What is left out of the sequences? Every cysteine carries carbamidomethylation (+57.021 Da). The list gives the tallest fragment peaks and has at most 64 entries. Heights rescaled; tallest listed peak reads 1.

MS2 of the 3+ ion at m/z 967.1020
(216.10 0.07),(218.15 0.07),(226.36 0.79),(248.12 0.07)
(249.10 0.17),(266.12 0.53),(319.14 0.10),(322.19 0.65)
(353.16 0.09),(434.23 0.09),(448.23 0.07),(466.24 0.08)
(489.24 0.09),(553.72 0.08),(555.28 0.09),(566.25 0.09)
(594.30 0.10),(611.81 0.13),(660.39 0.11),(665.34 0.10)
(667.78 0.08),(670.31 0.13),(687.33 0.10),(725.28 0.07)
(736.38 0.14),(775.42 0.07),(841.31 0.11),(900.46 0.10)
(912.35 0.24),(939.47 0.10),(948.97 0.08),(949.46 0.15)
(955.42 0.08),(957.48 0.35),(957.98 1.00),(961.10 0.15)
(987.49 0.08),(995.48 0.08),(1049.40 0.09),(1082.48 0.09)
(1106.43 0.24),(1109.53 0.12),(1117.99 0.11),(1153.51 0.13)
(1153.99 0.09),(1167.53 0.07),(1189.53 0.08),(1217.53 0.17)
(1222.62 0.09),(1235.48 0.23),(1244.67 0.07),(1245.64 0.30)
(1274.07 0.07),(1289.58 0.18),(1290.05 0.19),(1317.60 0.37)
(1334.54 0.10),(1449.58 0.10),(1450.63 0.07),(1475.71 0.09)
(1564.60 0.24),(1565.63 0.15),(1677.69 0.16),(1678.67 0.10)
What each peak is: y2 +FR = 322.19; y4 +ED = 566.25; y6 +CD = 841.31; y7 +A = 912.35; y8 +H = 1049.40; y9 +G = 1106.43; y9++ = 553.72; y10 +E = 1235.48; y11 +V = 1334.54; y11++ = 667.78; y12 +D = 1449.58; y12++ = 725.28; y13 +D = 1564.60; y14 +L = 1677.69; y19++ = 1082.48; y20++ +A = 1117.99; y21++ +A = 1153.51; y23++ +GA = 1217.53; y24++ +L = 1274.07; y25++ +S = 1317.60; b2 +HQ = 266.12; b3 +S = 353.16; b4 +L = 466.24; b6 +GA = 594.30; b7 +A = 665.34; b8 +A = 736.38; b11 +STA = 995.48; b12 +N = 1109.53; b12++ = 555.28; b13 +L = 1222.62; b13++ = 611.81; b23++ = 1167.53; b25++ +ED = 1289.58; b2-H2O = 248.12; b2-NH3 = 249.10; b4-H2O = 448.23; b11-H2O++ = 489.24; precursor-H2O+++ = 961.10; internal QS = 216.10
Proposed peptides:
* HQSLGAAASTANLLDDVEGHACDEDFR - 0.99
Modifications: only the fixed ones | Molecular formula: C119H183N37O46S | Theoretical neutral mass: 2898.2839 Da | Precursor mass error: +0.1 ppm | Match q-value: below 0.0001 | Precursor neutral mass: 2898.284 Da | Order not shown by the fragments: H1-Q2, G5-A6, S9-A11, C22-D23, E24-D25, F26-R27

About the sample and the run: Species: Homo sapiens. Conditions of this sample: strain: MCF7; material: cells; extract: pan-14-3-3 immunoprecipitation. Protease: trypsin. Mass spectrometer: Orbitrap Exploris 480. Fragmentation method: HCD.